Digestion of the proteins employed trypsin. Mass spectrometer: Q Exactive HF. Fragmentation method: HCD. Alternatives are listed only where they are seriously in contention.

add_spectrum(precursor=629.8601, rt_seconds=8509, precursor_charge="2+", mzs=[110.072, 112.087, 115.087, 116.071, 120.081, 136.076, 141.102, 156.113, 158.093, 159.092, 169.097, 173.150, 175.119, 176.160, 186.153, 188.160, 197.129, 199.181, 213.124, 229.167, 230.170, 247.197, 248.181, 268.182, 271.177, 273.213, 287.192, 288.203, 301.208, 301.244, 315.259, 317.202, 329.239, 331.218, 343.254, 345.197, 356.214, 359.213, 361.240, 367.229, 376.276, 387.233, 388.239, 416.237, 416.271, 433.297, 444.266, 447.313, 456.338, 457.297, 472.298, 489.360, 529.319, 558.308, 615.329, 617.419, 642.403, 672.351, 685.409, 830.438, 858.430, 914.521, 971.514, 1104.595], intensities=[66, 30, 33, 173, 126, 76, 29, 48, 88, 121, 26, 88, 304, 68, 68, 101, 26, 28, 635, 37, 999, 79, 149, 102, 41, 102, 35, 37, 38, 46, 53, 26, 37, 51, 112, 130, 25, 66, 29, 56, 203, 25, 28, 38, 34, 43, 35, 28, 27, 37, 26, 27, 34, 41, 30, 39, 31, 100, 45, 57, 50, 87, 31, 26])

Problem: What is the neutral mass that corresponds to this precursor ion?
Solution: Take the m/z, subtract 1.00728, multiply what remains by 2, and you get 1257.706 Da.

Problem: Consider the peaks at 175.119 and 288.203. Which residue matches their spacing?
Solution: Observed difference: 113.084. Matching residue: leucine or isoleucine (L/I). Residue mass: 113.084.

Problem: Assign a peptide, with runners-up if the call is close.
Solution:
1) (tmt)-DVNGGWLLR, probability 99%

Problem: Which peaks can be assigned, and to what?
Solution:
y1 175.119
y2 288.203
y8 914.521
b1 345.197
b2 444.266
b3 558.308
b4 615.329
b5 672.351
b6 858.430
b7 971.514
y1-NH3 158.093
y2-NH3 271.177
a1 317.202
a2 416.271
a6 830.438
imm. R-NH3 112.087
imm. W 159.092
intact tag 230.170

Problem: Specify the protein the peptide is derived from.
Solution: Cytochrome b (cob, Q6VEE7), residues 72 to 80.

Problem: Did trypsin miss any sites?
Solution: None present.

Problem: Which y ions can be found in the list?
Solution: y1, y2 and y8.